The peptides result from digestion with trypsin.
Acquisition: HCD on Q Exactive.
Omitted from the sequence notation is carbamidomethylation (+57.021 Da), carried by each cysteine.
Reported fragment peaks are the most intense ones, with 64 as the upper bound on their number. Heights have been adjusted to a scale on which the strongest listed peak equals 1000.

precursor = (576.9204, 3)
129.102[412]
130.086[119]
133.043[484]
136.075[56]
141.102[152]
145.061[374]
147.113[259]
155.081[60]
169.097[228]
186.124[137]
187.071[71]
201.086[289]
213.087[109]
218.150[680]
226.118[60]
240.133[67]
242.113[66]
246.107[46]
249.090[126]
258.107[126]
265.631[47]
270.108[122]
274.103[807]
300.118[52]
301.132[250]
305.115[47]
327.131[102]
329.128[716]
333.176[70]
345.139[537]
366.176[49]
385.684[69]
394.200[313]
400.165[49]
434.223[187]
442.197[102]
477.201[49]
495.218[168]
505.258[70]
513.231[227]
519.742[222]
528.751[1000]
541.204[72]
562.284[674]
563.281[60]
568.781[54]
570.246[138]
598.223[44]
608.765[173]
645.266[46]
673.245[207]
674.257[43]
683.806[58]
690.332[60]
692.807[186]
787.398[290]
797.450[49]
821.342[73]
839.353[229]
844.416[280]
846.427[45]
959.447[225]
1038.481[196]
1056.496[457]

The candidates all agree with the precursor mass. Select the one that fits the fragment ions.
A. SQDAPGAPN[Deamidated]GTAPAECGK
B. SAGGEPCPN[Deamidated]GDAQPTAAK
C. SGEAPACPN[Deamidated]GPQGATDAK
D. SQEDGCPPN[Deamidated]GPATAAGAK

Chosen: C (SGEAPACPN[Deamidated]GPQGATDAK). How many b and y ions does each candidate match? 2 for A, 2 for B, 20 for C and 4 for D.

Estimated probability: 99%
Marked peaks: 129.102 -> y1-H2O | 130.086 -> y1-NH3 | 133.043 -> C(cam) immonium | 141.102 -> internal-AP-CO | 145.061 -> b2 | 147.113 -> y1 | 155.081 -> internal-GP | 169.097 -> internal-AP | 187.071 -> internal-GE | 201.086 -> internal-EA | 213.087 -> internal-PN[Deamidated] | 218.150 -> y2 | 226.118 -> internal-PQ | 240.133 -> internal-APA | 246.107 -> a3 | 258.107 -> internal-GEA | 270.108 -> internal-PN[Deamidated]G | 274.103 -> b3 | 327.131 -> b4-H2O | 329.128 -> internal-PAC | 333.176 -> y3 | 345.139 -> b4 | 385.684 -> y8-NH3²⁺ | 394.200 -> y8²⁺ | 400.165 -> internal-APAC | 434.223 -> y4 | 442.197 -> b5 | 495.218 -> b6-H2O | 505.258 -> y5 | 513.231 -> b6 | 519.742 -> y11-H2O²⁺ | 528.751 -> y11²⁺ | 541.204 -> internal-PACPN[Deamidated] | 562.284 -> y6 | 608.765 -> y12²⁺ | 683.806 -> y14-H2O²⁺ | 690.332 -> y7 | 692.807 -> y14²⁺ | 787.398 -> y8 | 844.416 -> y9 | 959.447 -> y10 | 1038.481 -> y11-H2O | 1056.496 -> y11